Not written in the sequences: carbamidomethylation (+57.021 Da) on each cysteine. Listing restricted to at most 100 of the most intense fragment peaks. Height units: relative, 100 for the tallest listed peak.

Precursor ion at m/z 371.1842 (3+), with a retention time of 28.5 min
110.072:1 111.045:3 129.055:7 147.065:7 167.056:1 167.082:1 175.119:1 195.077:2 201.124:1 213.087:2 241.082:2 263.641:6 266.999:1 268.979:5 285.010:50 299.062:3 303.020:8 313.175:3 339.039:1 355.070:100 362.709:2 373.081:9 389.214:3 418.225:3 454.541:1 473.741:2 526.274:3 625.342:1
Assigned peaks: 175.119 is y1 +R, 389.214 is y3 +VD, 526.274 is y4 +H, 263.641 is y4++, 625.342 is y5 +V, 313.175 is y5++, 362.709 is y6++ +V, 418.225 is y7-H2O++, 241.082 is b2-H2O, 110.072 is immonium H
Match: EEEVVHVDR 90%
Elemental formula: C46H74N14O18
Calculated mass: 1110.5306 Da
Precursor mass error: +0.2 ppm
Matched intensity: 11%
Source protein: Syntaxin-1B (STX1B, P61266)
Peptide ends: one end was not made by the enzyme

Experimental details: The sample comes from Homo sapiens. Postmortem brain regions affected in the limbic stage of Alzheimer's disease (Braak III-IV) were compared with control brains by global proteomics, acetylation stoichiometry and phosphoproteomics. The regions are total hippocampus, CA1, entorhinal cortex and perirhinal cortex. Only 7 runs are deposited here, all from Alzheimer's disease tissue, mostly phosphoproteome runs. enzyme=trypsin. For these measurements the instrument was Q Exactive HF and fragmentation was done by HCD.